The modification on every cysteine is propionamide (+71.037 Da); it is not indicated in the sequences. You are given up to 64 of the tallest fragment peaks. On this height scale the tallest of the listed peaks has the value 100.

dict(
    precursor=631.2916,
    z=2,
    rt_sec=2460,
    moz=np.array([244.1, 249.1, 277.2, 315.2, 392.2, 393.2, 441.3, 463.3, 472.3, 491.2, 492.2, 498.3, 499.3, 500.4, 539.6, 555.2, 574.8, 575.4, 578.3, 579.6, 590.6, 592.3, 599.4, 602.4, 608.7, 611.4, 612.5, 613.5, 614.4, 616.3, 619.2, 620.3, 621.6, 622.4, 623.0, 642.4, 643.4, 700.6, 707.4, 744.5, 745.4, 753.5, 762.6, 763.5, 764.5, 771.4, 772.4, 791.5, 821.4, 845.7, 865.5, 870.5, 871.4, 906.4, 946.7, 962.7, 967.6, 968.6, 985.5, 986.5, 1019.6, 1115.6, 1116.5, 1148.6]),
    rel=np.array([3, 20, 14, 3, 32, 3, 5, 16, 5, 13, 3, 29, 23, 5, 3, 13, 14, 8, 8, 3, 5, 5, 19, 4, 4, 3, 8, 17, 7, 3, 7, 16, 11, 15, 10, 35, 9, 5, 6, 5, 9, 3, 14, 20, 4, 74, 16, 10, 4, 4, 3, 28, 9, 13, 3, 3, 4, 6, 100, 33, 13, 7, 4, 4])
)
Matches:
- LYDVESNFM[Oxidation]K: almost certain
Mods: oxidation on M9
Calculated monoisotopic mass: 1260.5696 Da
Error: -0.8 ppm
Labelled peaks:
- 441.3: y(3)
- 555.2: y(4)
- 642.4: y(5)
- 771.4: y(6)
- 870.5: y(7)
- 985.5: y(8)
- 1148.6: y(9)
- 574.8: y(9)^2
- 277.2: b(2)
- 392.2: b(3)
- 491.2: b(4)
- 620.3: b(5)
- 707.4: b(6)
- 821.4: b(7)
- 968.6: b(8)
- 1115.6: b(9)
- 753.5: y(6)-18
- 602.4: b(5)-18
- 249.1: a(2)
- 463.3: a(4)
- 592.3: a(5)
- 622.4: parent-18^2
- 393.2: b(3) iso1
- 492.2: b(4) iso1
- 643.4: y(5) iso1
- 772.4: y(6) iso1
- 871.4: y(7) iso1
- 986.5: y(8) iso1
- 1116.5: b(9) iso1

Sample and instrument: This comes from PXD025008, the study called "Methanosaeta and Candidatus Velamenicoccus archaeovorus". Sample details: run type: fraction series; organism: Methanosaeta and Candidatus Velamenicoccus archaeovorus (enrichment culture); material: cells; medium: methanogenic medium with limonene as carbon source; extract: 10 000 S pellet (10kS cells); fraction: gel slice 04. Digestion of the proteins employed trypsin. Instrument and fragmentation method: LTQ Orbitrap Velos, CID. Fragments were measured at unit resolution, so match them within 0.5 m/z.